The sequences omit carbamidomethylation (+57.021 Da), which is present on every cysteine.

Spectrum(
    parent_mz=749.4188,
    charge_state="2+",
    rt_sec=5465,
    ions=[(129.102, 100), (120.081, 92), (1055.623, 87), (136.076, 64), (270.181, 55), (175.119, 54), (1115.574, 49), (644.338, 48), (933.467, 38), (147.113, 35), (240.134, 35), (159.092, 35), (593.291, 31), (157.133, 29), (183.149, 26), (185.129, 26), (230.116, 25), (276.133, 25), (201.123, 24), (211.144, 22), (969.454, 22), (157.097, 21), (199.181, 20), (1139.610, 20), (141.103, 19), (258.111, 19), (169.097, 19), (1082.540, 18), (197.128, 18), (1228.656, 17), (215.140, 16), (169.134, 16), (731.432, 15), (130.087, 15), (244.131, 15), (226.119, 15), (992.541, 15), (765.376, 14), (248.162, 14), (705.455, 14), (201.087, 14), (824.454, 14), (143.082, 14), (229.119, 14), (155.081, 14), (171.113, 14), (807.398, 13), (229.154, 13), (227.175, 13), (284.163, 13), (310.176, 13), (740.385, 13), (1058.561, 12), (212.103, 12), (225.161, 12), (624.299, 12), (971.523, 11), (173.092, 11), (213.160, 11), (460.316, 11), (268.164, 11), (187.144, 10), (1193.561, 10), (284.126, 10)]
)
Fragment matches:
* 147.11 = y1
* 248.16 = y2
* 460.32 = y4
* 824.45 = y7
* 971.52 = y8
* 1058.56 = y9
* 1115.57 = y10
* 1228.66 = y11
* 157.10 = b2
* 270.18 = b3
* 130.09 = y1-NH3
* 129.10 = a2
* 120.08 = imm. F
* 136.08 = imm. Y
Top candidate: GVILGSFSNYLVTK, probability 0.99
Calculated mass: 1496.8239 Da
Bonds covered: 9 of 13
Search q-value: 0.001
Measured neutral mass: 1496.823 Da

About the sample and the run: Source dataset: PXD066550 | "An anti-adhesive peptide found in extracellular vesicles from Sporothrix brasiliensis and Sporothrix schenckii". The sample was sourced from Sporothrix sp. Proteolysis: trypsin. Setup: Orbitrap Exploris 480, HCD.